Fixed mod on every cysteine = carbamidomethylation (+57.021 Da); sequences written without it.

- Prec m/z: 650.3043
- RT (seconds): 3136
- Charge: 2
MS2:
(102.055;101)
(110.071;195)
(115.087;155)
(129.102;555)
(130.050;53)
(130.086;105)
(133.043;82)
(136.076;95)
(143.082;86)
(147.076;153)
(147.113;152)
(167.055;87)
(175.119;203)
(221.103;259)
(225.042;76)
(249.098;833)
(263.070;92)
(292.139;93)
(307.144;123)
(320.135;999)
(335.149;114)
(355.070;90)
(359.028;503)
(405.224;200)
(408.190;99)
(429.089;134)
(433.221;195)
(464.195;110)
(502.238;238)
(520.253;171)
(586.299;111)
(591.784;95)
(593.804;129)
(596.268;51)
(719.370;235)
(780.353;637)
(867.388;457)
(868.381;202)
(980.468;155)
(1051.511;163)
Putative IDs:
1. [-17.0265]-QHALSPSTSTCK - 99%
Bonds covered: 8 of 11
Protein match: A-kinase anchor protein 4 (AKAP4, Q5JQC9)
Position in protein: 126-137
Neutral mass: 1298.594 Da
Order not shown by the fragments: Q1-H2, P6-S7, T8-S9
Ion assignments: 110.07 immonium H, 129.10 y1-H2O+, 130.09 y1-NH3+, 133.04 immonium C(cam), 147.11 y1+, 221.10 a2+, 249.10 b2+, 292.14 a3+, 307.14 y2+, 320.14 b3+, 405.22 a4+, 408.19 y3+, 433.22 b4+, 502.24 b5-H2O+, 520.25 b5+, 596.27 y5+, 780.35 y7+, 867.39 y8+, 980.47 y9+, 1051.51 y10+

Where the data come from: The specimen is from Homo sapiens. Sample conditions: material: ejaculated spermatozoa. Fragmentation was carried out by HCD.